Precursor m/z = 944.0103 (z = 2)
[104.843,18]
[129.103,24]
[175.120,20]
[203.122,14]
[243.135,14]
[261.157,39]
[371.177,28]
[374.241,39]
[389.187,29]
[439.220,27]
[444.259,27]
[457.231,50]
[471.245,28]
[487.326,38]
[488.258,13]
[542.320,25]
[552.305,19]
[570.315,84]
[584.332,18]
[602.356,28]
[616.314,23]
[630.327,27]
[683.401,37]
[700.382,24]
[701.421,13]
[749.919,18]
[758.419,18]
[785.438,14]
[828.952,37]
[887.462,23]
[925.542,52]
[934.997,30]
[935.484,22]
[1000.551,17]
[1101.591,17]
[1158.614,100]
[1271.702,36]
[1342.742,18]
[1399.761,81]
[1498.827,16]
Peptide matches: {"MVSAVGAIGTIEKGEPTAR": "confident"}
Chemical formula: C80H139N23O27S; Source protein: Hydrogenase expression/formation protein related (MMP0291, Q6M0H9); Species: Methanococcus maripaludis; Precursor neutral mass: 1886.006 Da
Explained peaks: {"175.12": "y1", "444.26": "y4", "630.33": "y6", "758.42": "y7", "1101.59": "y10", "1158.61": "y11", "1271.70": "y12", "1342.74": "y13", "1399.76": "y14", "700.38": "y14²⁺", "1498.83": "y15", "749.92": "y15²⁺", "785.44": "y16²⁺", "828.95": "y17²⁺", "389.19": "b4", "488.26": "b5", "616.31": "b7", "887.46": "b10", "1000.55": "b11", "371.18": "b4-H2O", "203.12": "a2", "935.00": "precursor-H2O²⁺", "935.48": "precursor-NH3²⁺", "243.14": "int. IE"}

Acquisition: Organisms in this study: Nitratidesulfovibrio vulgaris str. Hildenborough and Methanococcus maripaludis S2. Conditions of this sample: material: whole cells; medium: CCMA medium, anaerobic, 37 °C; time: stationary phase. The proteins were cleaved with trypsin. Spectra from Orbitrap Exploris 480, fragmentation method HCD.